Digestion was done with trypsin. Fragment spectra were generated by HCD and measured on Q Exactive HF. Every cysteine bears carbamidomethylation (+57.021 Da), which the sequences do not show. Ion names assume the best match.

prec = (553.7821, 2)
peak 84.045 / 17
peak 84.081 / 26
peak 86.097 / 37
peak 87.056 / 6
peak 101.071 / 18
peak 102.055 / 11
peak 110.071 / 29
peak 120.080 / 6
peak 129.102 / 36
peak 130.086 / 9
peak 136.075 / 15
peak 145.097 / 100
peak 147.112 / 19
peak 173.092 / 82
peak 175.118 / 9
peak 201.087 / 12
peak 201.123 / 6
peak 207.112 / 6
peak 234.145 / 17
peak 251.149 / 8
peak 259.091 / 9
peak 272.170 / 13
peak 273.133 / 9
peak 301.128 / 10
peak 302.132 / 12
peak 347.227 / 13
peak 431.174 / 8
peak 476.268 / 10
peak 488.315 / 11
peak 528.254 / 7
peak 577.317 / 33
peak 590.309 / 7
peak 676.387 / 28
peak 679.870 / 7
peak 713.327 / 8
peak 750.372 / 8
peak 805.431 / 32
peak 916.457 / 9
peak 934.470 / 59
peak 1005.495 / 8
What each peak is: 147.112 [y(1) +K]; 234.145 [y(2) +S]; 347.227 [y(3) +L]; 577.317 [y(5) +ET]; 676.387 [y(6) +V]; 805.431 [y(7) +E]; 934.470 [y(8) +E]; 1005.495 [y(9) +A]; 173.092 [b(2) +TA]; 302.132 [b(3) +E]; 431.174 [b(4) +E]; 129.102 [y(1)-H2O]; 130.086 [y(1)-NH3]; 916.457 [y(8)-H2O]; 145.097 [a(2)]; 201.087 [internal-AE]; 201.123 [internal-LS]; 259.091 [internal-EE]; 84.045 [E-H2O immonium]; 84.081 [K-NH3 immonium]; 86.097 [L/I immonium]; 102.055 [E immonium]
Suggested sequence: TAEEVETLSK 98%
Modified residues: none
Precursor error: -0.6 ppm
Bonds covered: 8 of 9
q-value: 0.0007
Precursor neutral mass: 1105.550 Da